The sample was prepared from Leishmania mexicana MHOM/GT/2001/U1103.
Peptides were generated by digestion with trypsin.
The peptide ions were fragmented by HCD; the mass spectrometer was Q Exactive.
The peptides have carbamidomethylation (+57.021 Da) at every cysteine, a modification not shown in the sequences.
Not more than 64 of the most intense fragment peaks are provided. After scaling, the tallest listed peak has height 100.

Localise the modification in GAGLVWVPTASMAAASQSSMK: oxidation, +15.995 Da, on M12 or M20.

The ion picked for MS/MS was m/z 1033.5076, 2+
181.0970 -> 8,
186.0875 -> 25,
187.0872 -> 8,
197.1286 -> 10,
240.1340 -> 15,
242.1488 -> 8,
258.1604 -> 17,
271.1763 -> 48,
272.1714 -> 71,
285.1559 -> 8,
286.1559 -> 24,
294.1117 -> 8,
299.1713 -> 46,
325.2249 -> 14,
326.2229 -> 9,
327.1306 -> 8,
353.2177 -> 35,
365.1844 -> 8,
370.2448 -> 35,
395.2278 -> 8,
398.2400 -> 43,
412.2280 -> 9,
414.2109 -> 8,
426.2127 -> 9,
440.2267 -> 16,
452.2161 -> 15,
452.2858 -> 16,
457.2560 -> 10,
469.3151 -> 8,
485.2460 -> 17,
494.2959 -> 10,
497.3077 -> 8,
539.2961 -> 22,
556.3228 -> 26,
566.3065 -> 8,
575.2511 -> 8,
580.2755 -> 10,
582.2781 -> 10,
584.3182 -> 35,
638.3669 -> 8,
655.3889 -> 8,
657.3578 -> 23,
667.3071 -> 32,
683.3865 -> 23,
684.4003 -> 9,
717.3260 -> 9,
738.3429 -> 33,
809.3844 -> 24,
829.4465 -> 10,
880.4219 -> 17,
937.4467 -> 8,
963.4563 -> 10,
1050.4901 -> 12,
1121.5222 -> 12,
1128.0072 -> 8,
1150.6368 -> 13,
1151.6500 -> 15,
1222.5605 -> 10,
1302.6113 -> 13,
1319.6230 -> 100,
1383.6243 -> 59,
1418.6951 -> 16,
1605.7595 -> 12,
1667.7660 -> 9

The modification is on M12: GAGLVWVPTASM[+15.9949]AAASQSSMK. Supporting ion data: y6 at 667.3071, y7 at 738.3429 and y8 at 809.3844. Fit: M12, not M20.

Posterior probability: 99%
Peaks accounted for:
- b3, 186.0875
- int AGL, 242.1488
- a4, 271.1763
- b4, 299.1713
- y3, 365.1844
- a5, 370.2448
- b5, 398.2400
- y4, 452.2161
- a6, 556.3228
- b6-H2O, 566.3065
- int PTASM[+15.9949]A, 575.2511
- y5, 580.2755
- b6, 584.3182
- a7, 655.3889
- y6, 667.3071
- b7, 683.3865
- y7, 738.3429
- y8, 809.3844
- y9, 880.4219
- y10-CH4SO, 963.4563
- y11-CH4SO, 1050.4901
- y12-CH4SO, 1121.5222
- y14-CH4SO, 1319.6230
- y14, 1383.6243
- y15-CH4SO, 1418.6951